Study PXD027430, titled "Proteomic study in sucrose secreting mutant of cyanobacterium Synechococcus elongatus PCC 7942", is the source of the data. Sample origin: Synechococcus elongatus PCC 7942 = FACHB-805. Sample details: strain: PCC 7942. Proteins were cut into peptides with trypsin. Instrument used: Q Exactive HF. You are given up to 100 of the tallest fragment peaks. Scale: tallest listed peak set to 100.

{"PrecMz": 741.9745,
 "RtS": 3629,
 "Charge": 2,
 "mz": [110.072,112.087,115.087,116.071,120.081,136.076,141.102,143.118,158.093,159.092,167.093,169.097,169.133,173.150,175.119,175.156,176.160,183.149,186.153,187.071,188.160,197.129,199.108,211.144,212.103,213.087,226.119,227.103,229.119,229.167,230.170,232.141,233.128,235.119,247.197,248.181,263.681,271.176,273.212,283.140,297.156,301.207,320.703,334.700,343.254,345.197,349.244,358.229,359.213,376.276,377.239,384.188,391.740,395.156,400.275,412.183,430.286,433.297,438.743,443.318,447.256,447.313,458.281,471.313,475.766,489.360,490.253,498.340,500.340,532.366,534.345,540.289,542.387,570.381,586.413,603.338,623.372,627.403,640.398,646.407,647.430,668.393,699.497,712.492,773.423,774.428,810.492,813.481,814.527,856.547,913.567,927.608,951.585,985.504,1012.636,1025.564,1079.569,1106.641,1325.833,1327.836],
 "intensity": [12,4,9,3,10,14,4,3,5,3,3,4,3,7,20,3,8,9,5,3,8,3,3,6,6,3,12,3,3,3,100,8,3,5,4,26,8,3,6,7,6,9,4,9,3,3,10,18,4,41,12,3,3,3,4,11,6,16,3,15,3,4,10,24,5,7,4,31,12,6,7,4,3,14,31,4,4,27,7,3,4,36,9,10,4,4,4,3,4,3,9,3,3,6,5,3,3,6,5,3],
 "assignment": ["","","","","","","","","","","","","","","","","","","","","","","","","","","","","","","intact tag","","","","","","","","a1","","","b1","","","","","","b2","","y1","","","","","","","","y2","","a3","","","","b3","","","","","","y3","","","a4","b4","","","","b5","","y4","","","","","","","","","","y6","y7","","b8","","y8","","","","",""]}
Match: [+229.1629]-AGIVGLPNVGK[+229.1629], confident, 99%
Formula: C62[13C]8H121N15[15N]2O17; Calculated mass: 1481.9335 Da; Mass error: +0.6 ppm; Bond coverage: 9 of 10; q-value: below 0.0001; Protein: Ribosome-binding ATPase YchF (ychF, Q31QT3); Location: 4-14; Species: Synechococcus elongatus; Measured neutral mass: 1481.934 Da; Stretches of unproven order: L6-P7